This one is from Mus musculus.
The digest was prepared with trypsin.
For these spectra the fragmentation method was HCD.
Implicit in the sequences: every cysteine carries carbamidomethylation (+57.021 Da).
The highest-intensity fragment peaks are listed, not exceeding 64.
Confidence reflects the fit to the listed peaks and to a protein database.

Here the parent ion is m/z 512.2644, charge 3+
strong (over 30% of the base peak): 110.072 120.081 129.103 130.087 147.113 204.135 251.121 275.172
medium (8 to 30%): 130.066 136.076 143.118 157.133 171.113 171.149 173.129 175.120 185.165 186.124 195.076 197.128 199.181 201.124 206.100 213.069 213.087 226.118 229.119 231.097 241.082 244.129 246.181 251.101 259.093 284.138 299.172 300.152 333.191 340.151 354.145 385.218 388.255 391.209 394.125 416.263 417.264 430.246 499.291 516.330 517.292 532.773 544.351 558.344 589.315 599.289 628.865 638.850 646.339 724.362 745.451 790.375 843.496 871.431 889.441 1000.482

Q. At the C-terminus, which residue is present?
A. Lysine, K.

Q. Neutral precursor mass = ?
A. (m/z − 1.00728) × 3 = 1533.771 Da.

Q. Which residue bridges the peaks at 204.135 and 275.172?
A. Here the gap is 71.037, a match for alanine (A) with its residue mass of 71.037.

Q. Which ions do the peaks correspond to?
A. y1 = 147.113, y2 = 204.135, y3 = 275.172, y4 = 388.255, y6 = 646.339, y9^2 = 532.773, y10^2 = 589.315, y11^2 = 638.850, b2 = 259.093, b7 = 889.441, y1-H2O = 129.103, y1-NH3 = 130.087, y2-H2O = 186.124, y5-H2O = 499.291, b2-H2O = 241.082, b3-H2O = 340.151, b6-H2O = 724.362, b7-H2O = 871.431, b8-H2O = 1000.482, a2 = 231.097, EV-CO internal = 201.124, EV internal = 229.119, LRD internal = 385.218, immonium F = 120.081

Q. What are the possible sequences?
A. EEVLRDFEELAGK - 99%

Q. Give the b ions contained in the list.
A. b2 and b7.

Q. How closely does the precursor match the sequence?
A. +2.5 ppm, based on a calculated m/z of 512.2631.